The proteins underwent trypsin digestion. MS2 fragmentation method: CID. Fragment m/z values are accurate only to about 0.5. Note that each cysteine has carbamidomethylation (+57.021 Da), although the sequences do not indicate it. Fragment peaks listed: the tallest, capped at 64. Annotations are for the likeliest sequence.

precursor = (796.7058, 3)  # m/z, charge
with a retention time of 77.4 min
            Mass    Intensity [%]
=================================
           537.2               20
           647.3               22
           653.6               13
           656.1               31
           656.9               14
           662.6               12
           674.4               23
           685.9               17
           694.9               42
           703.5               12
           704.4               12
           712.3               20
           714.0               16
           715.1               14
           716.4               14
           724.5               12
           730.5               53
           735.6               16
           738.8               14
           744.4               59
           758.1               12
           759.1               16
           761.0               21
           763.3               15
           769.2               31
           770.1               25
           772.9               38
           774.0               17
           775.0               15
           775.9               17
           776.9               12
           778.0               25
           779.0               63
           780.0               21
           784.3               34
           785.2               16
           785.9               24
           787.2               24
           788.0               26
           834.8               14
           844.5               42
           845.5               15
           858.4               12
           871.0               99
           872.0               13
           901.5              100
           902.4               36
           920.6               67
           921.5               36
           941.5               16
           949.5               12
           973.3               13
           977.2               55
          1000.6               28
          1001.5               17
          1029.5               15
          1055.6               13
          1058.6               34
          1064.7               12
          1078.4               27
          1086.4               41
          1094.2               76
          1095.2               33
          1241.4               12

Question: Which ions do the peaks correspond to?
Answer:
y6	674.4
y8 +GI	844.5
y9 +G	901.5
y10 +V	1000.6
y12++ +YM[+15.9949]	656.1
y17++	941.5
y19++ +DI	1055.6
b9	1078.4
b10 +Y	1241.4
b11++ +M[+15.9949]	694.9
b12++ +V	744.4
b13++ +G	772.9
b18++	1029.5
b19++ +I	1086.4
y8 M+1	845.5
y9 M+1	902.4
y10 M+1	1001.5

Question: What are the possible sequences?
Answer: YDDISEHAFYM[+15.9949]VGGIDEVIAK
Estimated probability: 0.99

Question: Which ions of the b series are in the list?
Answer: b9, b10, b11, b12, b13, b18 and b19.